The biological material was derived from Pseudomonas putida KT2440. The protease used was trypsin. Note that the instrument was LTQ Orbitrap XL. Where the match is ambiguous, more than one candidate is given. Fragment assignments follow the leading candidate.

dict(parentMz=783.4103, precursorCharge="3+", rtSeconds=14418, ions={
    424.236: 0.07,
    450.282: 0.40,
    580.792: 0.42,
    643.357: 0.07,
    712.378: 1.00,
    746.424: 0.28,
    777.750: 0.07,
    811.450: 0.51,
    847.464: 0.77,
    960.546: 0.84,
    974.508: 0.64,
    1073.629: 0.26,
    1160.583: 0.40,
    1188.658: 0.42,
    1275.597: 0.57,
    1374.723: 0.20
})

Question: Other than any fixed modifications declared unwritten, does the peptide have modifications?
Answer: Nope.

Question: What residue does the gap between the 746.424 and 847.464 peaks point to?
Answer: Gap of 101.040 observed, consistent with residue mass 101.048 for threonine (T).

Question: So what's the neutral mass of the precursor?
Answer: Evaluating 3 × (m/z − 1.00728) gives 2347.209 Da.

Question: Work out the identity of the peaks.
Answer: y3 = 450.282, y5 = 712.378, y6 = 811.450, y7 = 974.508, y9 = 1160.583, y9²⁺ = 580.792, y10 = 1275.597, b6 = 746.424, b7 = 847.464, b7²⁺ = 424.236, b8 = 960.546, b9 = 1073.629, b10 = 1188.658, b12 = 1374.723

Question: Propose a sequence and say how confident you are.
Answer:
1) YRLLAETLLDGEYVFDRFK	0.99